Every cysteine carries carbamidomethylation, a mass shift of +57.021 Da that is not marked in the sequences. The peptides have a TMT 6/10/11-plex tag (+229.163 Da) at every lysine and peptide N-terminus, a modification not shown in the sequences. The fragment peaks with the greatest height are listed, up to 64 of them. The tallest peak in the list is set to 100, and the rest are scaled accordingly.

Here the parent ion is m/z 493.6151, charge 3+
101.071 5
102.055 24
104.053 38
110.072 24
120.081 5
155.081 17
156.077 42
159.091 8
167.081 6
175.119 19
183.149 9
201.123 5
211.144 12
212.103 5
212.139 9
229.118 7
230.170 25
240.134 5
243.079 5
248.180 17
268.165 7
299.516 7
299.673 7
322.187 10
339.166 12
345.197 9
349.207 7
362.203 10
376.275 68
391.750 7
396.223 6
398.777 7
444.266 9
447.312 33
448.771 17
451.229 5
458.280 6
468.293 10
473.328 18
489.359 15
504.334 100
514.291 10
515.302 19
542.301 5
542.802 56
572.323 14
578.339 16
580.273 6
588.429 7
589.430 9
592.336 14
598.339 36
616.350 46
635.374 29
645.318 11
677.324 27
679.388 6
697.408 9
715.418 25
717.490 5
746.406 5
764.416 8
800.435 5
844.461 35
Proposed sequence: DVATVEMGAK
Match probability: 0.99
Other candidates: none found
Elemental formula: C58[13C]8H113N13[15N]2O20S | Monoisotopic mass: 1477.8216 Da | Share of listed intensity explained: 50% | Residues whose order the peaks leave open: none
Peaks accounted for: immonium E = 102.055; immonium M = 104.053; internal TV = 201.123; internal VE = 229.118; intact tag = 230.170; b1 = 345.197; y1 = 376.275; b2 = 444.266; y2 = 447.312; y3 = 504.334; b3 = 515.302; b4-H2O = 598.339; b4 = 616.350; y4 = 635.374; b5-H2O = 697.408; b5 = 715.418; y5-H2O = 746.406; y5 = 764.416; b6 = 844.461

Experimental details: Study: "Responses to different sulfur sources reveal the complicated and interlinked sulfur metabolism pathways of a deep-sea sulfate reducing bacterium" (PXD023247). Organism of origin: Oceanidesulfovibrio marinus. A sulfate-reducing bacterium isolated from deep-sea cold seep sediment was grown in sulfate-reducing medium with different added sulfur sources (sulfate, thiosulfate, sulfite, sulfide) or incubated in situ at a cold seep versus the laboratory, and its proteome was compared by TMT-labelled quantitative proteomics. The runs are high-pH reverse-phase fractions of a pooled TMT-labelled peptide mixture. The sample was digested using trypsin. MS2 spectra: HCD, acquired on Q Exactive Plus.